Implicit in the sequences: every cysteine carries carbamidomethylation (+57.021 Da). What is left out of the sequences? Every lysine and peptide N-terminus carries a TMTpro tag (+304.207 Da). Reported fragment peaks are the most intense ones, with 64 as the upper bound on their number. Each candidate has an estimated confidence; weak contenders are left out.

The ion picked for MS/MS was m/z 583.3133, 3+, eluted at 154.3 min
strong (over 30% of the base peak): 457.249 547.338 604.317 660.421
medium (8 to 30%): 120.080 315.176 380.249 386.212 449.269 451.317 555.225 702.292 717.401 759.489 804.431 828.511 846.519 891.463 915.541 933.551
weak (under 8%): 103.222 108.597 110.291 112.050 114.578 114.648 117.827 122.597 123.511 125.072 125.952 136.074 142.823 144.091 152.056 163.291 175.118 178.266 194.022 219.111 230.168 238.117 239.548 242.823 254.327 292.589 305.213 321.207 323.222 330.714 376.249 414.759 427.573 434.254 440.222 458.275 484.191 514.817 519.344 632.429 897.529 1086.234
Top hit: ELLVSSIFAAAS[Phospho]R, almost certain
Theoretical neutral mass: 1746.9242 Da | Bonds covered: 10 of 12 | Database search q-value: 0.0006
What each peak is: 120.080: imm. F; 175.118: y1; 219.111: internal-FA; 305.213: whole tag; 315.176: y3-H3PO4; 386.212: y4-H3PO4; 434.254: b1; 457.249: y5-H3PO4; 484.191: y4; 519.344: a2; 547.338: b2; 555.225: y5; 604.317: y6-H3PO4; 632.429: a3; 660.421: b3; 702.292: y6; 717.401: y7-H3PO4; 759.489: b4; 804.431: y8-H3PO4; 828.511: b5-H2O; 846.519: b5; 891.463: y9-H3PO4; 915.541: b6-H2O; 933.551: b6

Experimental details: Conditions of this sample: fraction: 1. The sample was digested using trypsin. Fragmented by HCD.